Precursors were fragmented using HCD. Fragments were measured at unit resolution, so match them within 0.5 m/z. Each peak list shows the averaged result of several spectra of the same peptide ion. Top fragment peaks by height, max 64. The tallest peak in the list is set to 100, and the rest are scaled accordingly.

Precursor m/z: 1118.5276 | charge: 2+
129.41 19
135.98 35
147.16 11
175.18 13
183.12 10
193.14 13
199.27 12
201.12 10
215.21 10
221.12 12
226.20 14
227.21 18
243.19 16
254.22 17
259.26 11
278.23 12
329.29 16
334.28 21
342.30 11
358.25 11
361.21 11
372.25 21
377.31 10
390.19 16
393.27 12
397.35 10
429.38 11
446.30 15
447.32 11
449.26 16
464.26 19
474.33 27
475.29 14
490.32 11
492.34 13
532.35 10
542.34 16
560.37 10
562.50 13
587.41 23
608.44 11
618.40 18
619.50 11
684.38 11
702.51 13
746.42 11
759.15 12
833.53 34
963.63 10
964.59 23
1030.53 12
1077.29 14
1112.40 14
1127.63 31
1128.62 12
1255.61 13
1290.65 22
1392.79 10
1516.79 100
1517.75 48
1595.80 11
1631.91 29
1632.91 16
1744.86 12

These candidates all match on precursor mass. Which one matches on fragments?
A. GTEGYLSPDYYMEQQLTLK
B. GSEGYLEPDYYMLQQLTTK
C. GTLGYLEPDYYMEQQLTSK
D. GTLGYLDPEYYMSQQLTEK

D - GTLGYLDPEYYMSQQLTEK.

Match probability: 99%
Ions assigned:
y1 +K: 147.16
y3 +TE: 377.31
y4 +L: 490.32
y5 +Q: 618.40
y6 +Q: 746.42
y7 +S: 833.53
y8 +M: 964.59
y9 +Y: 1127.63
y10 +Y: 1290.65
y12 +PE: 1516.79
y12++: 759.15
y13 +D: 1631.91
y14 +L: 1744.86
b4: 329.29
b5 +Y: 492.34
y2-NH3: 259.26
b3-H2O: 254.22
b5-H2O: 474.33
b6-H2O: 587.41
b7-H2O: 702.51
a5: 464.26
imm(Y): 135.98
y9 isotope: 1128.62
y12 isotope: 1517.75
y13 isotope: 1632.91